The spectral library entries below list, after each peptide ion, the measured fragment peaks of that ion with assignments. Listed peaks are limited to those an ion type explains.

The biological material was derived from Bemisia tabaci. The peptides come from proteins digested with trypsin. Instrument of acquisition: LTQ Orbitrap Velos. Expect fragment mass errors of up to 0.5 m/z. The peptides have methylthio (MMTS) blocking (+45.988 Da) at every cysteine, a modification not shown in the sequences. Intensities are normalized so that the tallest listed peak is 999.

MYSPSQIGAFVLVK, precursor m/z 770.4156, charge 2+
267.26 86 a2
382.39 152 b3
383.37 27 b3 13C
458.48 34 y4
579.98 683 y11^2
605.48 62 y5
606.45 30 y5 13C
614.51 707 y12-18^2
623.47 999 y12^2
659.30 23 y6-17
676.35 95 y6
694.28 60 b6
705.03 41 y13^2
733.43 450 y7
734.41 152 y7 13C
761.50 230 prec-18^2
789.34 59 b7-18
807.37 105 b7
808.41 42 b7 13C
846.44 200 y8
935.37 23 b9
974.54 53 y9
975.53 27 y9 13C
1061.55 75 y10
1062.55 35 y10 13C
1082.35 24 b10
1140.67 14 y11-18
1158.56 565 y11
1159.52 256 y11 13C
1181.40 46 b11
1182.35 18 b11 13C
1245.56 276 y12
1246.57 149 y12 13C
1294.48 33 b12
1295.45 23 b12 13C
Confidence: high, 99%